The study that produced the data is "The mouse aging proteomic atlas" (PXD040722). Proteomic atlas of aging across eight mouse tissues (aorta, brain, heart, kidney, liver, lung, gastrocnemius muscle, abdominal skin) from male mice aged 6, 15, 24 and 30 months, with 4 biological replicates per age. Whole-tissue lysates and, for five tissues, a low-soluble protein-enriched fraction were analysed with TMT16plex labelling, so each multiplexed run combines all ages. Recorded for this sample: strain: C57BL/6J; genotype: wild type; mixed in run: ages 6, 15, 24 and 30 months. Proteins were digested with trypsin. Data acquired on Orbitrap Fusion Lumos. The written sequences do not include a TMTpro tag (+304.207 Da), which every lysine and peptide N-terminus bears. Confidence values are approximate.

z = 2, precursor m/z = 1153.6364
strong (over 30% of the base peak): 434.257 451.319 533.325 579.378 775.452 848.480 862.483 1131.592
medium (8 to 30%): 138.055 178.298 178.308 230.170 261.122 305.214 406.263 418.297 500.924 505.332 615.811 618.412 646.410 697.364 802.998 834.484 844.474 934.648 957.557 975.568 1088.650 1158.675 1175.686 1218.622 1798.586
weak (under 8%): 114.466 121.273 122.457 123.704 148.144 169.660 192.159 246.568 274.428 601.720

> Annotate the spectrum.
451.32 -> y1; 579.38 -> y2; 848.48 -> y5; 1131.59 -> y8; 1218.62 -> y9; 434.26 -> b1; 533.33 -> b2; 646.41 -> b3; 775.45 -> b4; 862.48 -> b5; 975.57 -> b6; 1088.65 -> b7; 1175.69 -> b8; 844.47 -> b5-H2O; 957.56 -> b6-H2O; 406.26 -> a1; 505.33 -> a2; 618.41 -> a3; 834.48 -> a5; 305.21 -> whole tag

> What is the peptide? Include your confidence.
{"EVLESILSPGEPGDQK": 0.99}